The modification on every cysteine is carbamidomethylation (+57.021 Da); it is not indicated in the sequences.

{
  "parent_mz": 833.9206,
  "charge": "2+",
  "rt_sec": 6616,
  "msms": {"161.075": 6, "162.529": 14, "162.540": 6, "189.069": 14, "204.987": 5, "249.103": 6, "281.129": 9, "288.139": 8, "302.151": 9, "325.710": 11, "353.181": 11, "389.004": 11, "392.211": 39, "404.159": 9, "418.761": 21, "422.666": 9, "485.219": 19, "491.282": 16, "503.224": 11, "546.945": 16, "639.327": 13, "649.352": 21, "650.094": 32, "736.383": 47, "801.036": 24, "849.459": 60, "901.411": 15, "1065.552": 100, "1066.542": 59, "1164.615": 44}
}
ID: GMVSGAVSEISSAVTGSK
Reliability: 0.99
Theoretical neutral mass: 1665.8244 Da
Precursor mass error: +1.4 ppm
Intensity explained: 58%
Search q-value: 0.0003
Neutral mass: 1665.827 Da
Order not shown by the fragments: G1-M2, S4-A6, S8-E9, S12-A13, T15-K18
Peaks accounted for:
392.211 y4
491.282 y5
649.352 y7
736.383 y8
849.459 y9
1065.552 y11
1164.615 y12
189.069 b2
288.139 b3
503.224 b6
485.219 b6-H2O
161.075 a2

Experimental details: This sample is of Carassius carassius origin. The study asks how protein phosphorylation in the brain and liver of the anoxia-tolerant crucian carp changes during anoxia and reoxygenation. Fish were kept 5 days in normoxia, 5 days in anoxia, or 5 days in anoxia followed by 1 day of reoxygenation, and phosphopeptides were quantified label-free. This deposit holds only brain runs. Recorded for this sample: material: brain; extract: phosphopeptides (TiO2 enrichment). The digestion used trypsin. The instrument used was Q Exactive.